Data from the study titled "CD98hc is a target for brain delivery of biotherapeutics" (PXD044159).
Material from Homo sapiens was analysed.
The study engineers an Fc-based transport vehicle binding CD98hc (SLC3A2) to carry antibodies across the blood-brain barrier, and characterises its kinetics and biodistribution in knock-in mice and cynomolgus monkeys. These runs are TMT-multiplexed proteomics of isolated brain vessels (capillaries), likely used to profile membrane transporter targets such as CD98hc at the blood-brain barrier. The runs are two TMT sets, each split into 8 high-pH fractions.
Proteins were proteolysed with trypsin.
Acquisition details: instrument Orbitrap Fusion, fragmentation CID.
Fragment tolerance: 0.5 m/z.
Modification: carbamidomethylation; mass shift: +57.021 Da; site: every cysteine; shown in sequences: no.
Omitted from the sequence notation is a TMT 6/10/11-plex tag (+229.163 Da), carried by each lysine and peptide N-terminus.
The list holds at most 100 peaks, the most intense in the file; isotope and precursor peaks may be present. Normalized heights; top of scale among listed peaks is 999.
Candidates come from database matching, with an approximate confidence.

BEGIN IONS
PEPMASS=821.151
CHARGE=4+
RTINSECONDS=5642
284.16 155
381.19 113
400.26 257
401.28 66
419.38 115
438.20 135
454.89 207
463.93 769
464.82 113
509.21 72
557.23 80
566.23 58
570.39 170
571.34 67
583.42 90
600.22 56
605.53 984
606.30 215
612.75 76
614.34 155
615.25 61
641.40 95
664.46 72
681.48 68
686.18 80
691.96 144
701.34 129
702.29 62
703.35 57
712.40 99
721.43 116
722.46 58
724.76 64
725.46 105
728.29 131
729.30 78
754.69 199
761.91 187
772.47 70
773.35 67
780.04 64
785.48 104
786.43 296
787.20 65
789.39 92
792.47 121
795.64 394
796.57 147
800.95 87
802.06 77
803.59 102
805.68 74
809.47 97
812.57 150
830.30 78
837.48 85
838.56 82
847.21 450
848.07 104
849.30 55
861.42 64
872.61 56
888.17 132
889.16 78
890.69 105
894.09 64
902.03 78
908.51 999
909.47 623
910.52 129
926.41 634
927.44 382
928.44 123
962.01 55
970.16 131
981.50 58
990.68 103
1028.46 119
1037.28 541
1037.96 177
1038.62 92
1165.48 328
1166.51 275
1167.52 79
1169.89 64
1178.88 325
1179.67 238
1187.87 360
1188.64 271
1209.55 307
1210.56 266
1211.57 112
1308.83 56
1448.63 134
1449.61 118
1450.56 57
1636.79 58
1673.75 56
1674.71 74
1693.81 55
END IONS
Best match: GLP[Oxidation]GPP[Oxidation]GAP[Oxidation]GPQGFQGPPGEPGEPGASGPMGPR
Est. probability: 0.35
Alternatives: other 0.65
Interpreted peaks:
b2	400.26
b2 isotope	401.28
b7++	419.38
b8++ or y10-H2O++	454.89
y10++	463.93
y5	557.23
b4	570.39
b4 isotope	571.34
y13++	605.53
y6	614.34
y6 isotope	615.25
y7	701.34
y7 isotope	702.29
y8	772.47
y17++	795.64
a7	809.47
b7	837.48
b16++	847.21
y19++	888.17
b8	908.51
b8 isotope	909.47
y10	926.41
y10 isotope	927.44
b20++	1037.28
b23++	1178.88
y25++	1187.87
y13	1209.55
y13 isotope	1210.56